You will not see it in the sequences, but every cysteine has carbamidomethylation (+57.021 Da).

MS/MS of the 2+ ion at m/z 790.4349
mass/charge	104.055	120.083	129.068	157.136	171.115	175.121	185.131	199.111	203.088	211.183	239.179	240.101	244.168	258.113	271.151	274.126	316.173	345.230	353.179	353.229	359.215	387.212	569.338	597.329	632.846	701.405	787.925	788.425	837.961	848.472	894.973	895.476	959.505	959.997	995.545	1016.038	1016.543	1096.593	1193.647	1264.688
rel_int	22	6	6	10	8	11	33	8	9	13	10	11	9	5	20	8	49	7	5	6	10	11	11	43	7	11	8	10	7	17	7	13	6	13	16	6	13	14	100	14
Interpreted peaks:
- y1, 175.121
- y3, 345.230
- y6, 701.405
- y7, 848.472
- y8, 995.545
- y9, 1096.593
- y10, 1193.647
- y10++, 597.329
- y11, 1264.688
- y11++, 632.846
- b2, 185.131
- b3, 316.173
- b4, 387.212
- a2, 157.136
- a4, 359.215
- int AV, 171.115
- int PT, 199.111
- int AM, 203.088
- int AMA, 274.126
- M immonium, 104.055
- F immonium, 120.083
Possible identities: {"LAMAPTFFNEIAVR": "99%"}
Modifications: none | Elemental formula: C73H114N18O19S | Theoretical neutral mass: 1578.8228 Da | Backbone bonds with an ion: 9 of 13 | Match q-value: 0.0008 | Source protein: Glucose-6-phosphate 1-dehydrogenase (zwf, A0A1D2LZM3) | Protein positions: 118-131 | Species: Brochothrix thermosphacta | Specificity: one end was not made by the enzyme

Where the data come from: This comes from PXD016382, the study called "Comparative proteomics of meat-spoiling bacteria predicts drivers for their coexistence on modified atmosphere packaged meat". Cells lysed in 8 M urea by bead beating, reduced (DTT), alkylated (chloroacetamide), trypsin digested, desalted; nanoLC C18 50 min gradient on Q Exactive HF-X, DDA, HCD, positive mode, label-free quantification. The sample: material: bacterial cells; medium: meat simulation medium; time: exponential growth phase. Digested with trypsin. How were the spectra acquired? On Q Exactive HF-X, using HCD.